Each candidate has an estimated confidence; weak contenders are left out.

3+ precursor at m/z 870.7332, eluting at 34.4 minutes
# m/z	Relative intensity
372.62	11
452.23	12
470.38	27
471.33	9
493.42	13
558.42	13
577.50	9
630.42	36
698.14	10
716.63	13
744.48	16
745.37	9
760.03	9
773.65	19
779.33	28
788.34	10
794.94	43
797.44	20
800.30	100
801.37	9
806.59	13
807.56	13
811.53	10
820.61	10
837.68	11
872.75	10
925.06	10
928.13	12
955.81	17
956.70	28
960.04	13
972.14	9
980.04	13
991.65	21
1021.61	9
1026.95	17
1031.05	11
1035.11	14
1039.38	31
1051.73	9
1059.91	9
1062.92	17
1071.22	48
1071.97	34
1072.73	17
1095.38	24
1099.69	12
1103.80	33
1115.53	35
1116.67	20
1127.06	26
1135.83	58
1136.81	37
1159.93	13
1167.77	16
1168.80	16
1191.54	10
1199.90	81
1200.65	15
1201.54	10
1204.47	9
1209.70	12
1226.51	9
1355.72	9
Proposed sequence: IVKETEGM[Oxidation]NYWQGWKNHC[Carbamidomethyl]EGK 98%
Modifications: oxidation on M8 and carbamidomethylation on C18; Molecular formula: C114H168N32O35S2; Calculated monoisotopic mass: 2609.1791 Da; Precursor mass error: -0.5 ppm; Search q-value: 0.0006; Precursor neutral mass: 2609.178 Da; Residues the ladder does not order: I1-V2, T5-Q12, G13-K15, C18-E19, G20-K21
Identified fragments: 470.38 (b4), 471.33 (b4 iso1), 493.42 (y4), 558.42 (y9++), 630.42 (y5), 744.48 (y6), 745.37 (y6 iso1), 800.30 (y19+++), 925.06 (b15-H2O++), 1059.91 (b17++), 1071.22 (y17++), 1115.53 (y9), 1116.67 (y9 iso1), 1135.83 (y18++), 1199.90 (y19++), 1204.47 (b19++)

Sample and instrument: The sample analysed here came from Sus scrofa domesticus. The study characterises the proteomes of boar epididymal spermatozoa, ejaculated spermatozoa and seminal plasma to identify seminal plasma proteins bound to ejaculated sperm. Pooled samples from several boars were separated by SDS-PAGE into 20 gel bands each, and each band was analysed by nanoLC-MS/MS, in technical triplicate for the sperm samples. Experimental condition: strain: Pietrain; material: ejaculated spermatozoa; health: mature fertile; fraction: gel band 17; extract: SDS extraction, SDS-PAGE in-gel tryptic digest. The digest was prepared with trypsin. Tandem mass spectra were obtained on LTQ Orbitrap Velos by means of CID fragmentation. The fragment scans are low resolution (about ±0.5 m/z).